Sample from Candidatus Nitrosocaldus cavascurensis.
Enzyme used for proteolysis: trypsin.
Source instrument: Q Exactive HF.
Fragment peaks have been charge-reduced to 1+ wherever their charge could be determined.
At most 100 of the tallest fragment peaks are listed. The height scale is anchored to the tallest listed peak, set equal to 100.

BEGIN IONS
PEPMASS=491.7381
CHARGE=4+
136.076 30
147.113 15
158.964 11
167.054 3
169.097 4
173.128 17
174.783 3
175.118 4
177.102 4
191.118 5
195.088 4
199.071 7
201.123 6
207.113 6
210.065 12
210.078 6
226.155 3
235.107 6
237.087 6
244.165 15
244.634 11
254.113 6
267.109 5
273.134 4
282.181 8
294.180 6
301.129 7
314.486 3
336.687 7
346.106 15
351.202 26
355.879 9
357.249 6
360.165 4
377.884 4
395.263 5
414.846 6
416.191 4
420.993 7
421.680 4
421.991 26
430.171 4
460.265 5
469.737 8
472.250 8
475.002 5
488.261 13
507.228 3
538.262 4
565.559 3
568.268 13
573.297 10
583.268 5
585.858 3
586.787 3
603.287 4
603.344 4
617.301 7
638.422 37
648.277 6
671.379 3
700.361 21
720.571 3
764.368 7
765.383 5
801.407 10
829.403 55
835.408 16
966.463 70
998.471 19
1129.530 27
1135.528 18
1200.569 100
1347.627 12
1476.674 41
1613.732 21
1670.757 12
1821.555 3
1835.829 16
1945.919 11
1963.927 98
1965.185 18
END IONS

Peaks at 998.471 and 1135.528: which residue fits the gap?
For a gap of 137.057, the match is histidine (H), with residue mass 137.059.

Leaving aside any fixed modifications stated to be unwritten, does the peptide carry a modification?
No.

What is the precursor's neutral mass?
Neutral mass: 1962.923 Da; formula: (m/z − 1.00728) × 4.

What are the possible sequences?
SIRDEVEHYAFEHGFK
Confidence: high, 99%

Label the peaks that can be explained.
y1 147.113, y2 294.180, y3 351.202, y4 488.261, y4++ 244.634, y5 617.301, y6 764.368, y7 835.408, y8 998.471, y9 1135.528, y9++ 568.268, b2 201.123, b4 472.250, b6 700.361, b7 829.403, b8 966.463, b9 1129.530, b10 1200.569, b11 1347.627, b12 1476.674, b13 1613.732, b14 1670.757, a2 173.128, a7 801.407, precursor 1963.927, internal HG 195.088, internal YA-CO 207.113, internal YA 235.107, internal EH 267.109, internal HY-CO 273.134, internal HY 301.129, internal EHY 430.171, Y immonium 136.076

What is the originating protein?
DUF2070 domain-containing protein (NCAV_0774, A0A2K5AQQ2), residues 359 to 374.

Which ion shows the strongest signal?
m/z 1200.569 is labelled b10, which refers to the first 10 residues (SIRDEVEHYA), charge 1+.

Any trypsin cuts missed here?
The peptide has 1, after R3.